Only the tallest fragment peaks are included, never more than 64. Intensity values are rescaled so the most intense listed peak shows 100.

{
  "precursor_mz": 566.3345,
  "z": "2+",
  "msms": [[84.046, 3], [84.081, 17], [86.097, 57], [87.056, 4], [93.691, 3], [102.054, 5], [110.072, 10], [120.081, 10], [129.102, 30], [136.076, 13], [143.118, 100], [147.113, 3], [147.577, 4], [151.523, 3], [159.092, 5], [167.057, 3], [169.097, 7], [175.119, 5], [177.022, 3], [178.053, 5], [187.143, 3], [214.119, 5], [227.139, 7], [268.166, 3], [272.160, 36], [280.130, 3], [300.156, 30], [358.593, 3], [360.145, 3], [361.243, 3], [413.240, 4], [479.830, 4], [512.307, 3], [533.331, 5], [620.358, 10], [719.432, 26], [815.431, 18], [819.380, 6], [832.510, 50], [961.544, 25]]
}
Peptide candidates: {"(cam)-IEIVSTATIK": "75%", "IE(cam)IVSTATIK": "10%"}
Source protein: GldJ (gldJ, Q8KRM8) | Species: Flavobacterium johnsoniae
Ion assignments, taking the likeliest candidate: 147.113 (y1 +K), 361.243 (y3 +TI), 533.331 (y5 +TA), 620.358 (y6 +S), 719.432 (y7 +V), 832.510 (y8 +I), 961.544 (y9 +E), 300.156 (b2 +(cam)-IE), 413.240 (b3 +I), 512.307 (b4 +V), 129.102 (y1-18), 143.118 (a1), 272.160 (a2), 84.046 (immonium E-18), 84.081 (immonium K-17), 86.097 (immonium L/I), 102.054 (immonium E)

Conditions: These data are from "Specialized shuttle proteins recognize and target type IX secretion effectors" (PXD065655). The sample analysed here came from Flavobacterium johnsoniae. The sample: strain: CJ1827 (streptomycin-resistant derivative of ATCC 17061); material: cell lysate; medium: Casitone Yeast Extract (CYE); extract: anti-GFP co-immunoprecipitation after DSSO cross-linking. Peptides were produced with trypsin as the protease. Measurements were performed with Q Exactive Plus as the instrument. Processing: isotope clusters collapsed and converted to charge 1; other peaks left as measured.